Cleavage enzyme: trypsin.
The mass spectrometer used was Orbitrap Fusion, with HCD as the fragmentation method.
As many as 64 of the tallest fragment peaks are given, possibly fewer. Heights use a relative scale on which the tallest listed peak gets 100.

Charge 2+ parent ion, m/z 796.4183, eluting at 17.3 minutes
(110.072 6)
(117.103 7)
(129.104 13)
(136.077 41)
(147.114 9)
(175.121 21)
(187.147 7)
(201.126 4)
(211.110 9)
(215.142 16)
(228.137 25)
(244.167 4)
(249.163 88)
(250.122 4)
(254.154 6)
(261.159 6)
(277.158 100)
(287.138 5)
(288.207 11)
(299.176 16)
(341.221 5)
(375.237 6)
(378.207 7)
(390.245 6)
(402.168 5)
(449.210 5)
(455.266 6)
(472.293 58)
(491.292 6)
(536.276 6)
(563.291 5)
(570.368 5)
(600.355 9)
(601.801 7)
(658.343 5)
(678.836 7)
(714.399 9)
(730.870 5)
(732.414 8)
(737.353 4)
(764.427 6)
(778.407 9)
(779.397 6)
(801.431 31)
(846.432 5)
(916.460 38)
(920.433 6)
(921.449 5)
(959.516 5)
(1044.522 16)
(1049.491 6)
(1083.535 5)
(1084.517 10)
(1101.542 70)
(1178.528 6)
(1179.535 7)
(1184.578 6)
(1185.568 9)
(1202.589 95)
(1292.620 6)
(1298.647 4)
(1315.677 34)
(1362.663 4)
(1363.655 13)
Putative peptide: IYITGQDSNQPSLR (confidence 99%)
Modifications: none
Theoretical neutral mass: 1590.8002 Da
Precursor error: +13.7 ppm
Share of listed intensity explained: 76%
Cleavages seen: 12 of 13
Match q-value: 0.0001
Order not shown by the fragments: I1-Y2
Peak annotations: 136.077 -> Y immonium | 175.121 -> y1 | 187.147 -> int IT-CO | 201.126 -> int SL | 215.142 -> int IT | 249.163 -> a2 | 277.158 -> b2 | 287.138 -> int TGQ | 288.207 -> y2 | 375.237 -> y3 | 378.207 -> int YIT | 390.245 -> b3 | 402.168 -> int TGQD | 455.266 -> y4-NH3 | 472.293 -> y4 | 491.292 -> b4 | 600.355 -> y5 | 601.801 -> y11++ | 658.343 -> y12++ | 714.399 -> y6 | 730.870 -> y13-H2O++ | 801.431 -> y7 | 916.460 -> y8 | 1044.522 -> y9 | 1083.535 -> y10-H2O | 1084.517 -> y10-NH3 | 1101.542 -> y10 | 1184.578 -> y11-H2O | 1185.568 -> y11-NH3 | 1202.589 -> y11 | 1298.647 -> y12-NH3 | 1315.677 -> y12